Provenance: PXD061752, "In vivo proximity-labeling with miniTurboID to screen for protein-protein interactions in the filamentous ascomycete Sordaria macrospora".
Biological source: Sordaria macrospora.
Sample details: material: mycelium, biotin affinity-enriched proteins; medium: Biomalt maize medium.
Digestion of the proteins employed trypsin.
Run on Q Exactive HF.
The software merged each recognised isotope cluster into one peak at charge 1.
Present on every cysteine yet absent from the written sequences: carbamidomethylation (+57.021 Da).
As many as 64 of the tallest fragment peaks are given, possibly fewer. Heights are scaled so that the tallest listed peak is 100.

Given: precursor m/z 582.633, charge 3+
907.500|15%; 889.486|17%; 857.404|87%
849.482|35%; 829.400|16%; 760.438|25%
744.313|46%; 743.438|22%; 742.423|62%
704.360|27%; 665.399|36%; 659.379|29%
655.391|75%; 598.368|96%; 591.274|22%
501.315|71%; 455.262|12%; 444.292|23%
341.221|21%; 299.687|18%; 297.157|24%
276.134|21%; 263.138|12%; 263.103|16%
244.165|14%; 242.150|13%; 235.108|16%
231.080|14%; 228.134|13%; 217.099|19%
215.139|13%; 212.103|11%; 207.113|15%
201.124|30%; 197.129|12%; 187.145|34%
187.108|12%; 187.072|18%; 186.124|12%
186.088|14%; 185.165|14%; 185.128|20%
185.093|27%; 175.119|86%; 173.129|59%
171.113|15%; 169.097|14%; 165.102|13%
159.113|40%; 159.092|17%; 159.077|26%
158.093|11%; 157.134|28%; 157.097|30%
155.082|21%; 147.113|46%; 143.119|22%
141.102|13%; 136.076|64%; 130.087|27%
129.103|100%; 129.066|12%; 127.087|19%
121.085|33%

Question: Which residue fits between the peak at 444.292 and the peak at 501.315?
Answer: For a gap of 57.023, the match is glycine (G), with residue mass 57.021.

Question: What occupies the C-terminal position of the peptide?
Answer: R = arginine.

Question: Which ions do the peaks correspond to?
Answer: 175.119 = y1+ | 444.292 = y4+ | 501.315 = y5+ | 598.368 = y6+ | 299.687 = y6++ | 655.391 = y7+ | 742.423 = y8+ | 889.486 = y9+ | 186.124 = b2+ | 744.313 = b8+ | 857.404 = b9+ | 158.093 = y1-NH3+ | 169.097 = b2-NH3+ | 297.157 = b3-H2O+ | 829.400 = a9+ | 212.103 = int(GPG) | 228.134 = int(GGL)

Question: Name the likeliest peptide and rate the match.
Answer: KGEEGEGGLFSGPGGVLR (confident)

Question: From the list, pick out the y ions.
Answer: y1, y4, y5, y6, y7, y8 and y9.

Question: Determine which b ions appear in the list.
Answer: b2, b8 and b9.

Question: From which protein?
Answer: Actin cytoskeleton-regulatory complex protein SLA1 (SMACR_00471, A0A8S9A407), residues 729 to 746.

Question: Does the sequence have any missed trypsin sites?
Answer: 1 (after K1).